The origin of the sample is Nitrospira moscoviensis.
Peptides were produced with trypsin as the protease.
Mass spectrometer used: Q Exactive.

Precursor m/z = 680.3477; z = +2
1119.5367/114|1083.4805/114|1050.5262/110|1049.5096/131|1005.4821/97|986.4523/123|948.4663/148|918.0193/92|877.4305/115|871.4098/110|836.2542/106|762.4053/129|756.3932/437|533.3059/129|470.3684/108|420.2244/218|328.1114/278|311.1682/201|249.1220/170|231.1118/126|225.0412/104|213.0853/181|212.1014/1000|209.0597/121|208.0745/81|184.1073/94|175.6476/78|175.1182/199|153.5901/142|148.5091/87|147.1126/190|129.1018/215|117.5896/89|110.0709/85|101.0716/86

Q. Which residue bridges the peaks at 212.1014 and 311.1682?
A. Gap 99.0668: valine (V), residue mass 99.0684.

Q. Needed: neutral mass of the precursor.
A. (m/z − 1.00728) × 2 = 1358.681 Da.

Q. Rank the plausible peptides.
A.
1. PNVTADSAALC[+57.0215]LK [0.99]

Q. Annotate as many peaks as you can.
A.
ion	m/z
b2	212.1014
y3	420.2244
y1-18	129.1018
b3	311.1682
y1	147.1126
y9	948.4663
y10	1049.5096
y7	762.4053
y4	533.3059
y8	877.4305
b11-17	1083.4805
a2	184.1073

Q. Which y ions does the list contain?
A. y1, y3, y4, y7, y8, y9 and y10.

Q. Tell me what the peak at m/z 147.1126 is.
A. m/z 147.1126 is identified as y1, representing the last residue (K), charge 1+.

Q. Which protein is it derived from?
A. Gamma-glutamyl phosphate reductase (proA, A0A0K2GFW8), residues 147 to 159.

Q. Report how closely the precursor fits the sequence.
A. The calculated m/z comes out at 680.3505, for an error of -4.1 ppm.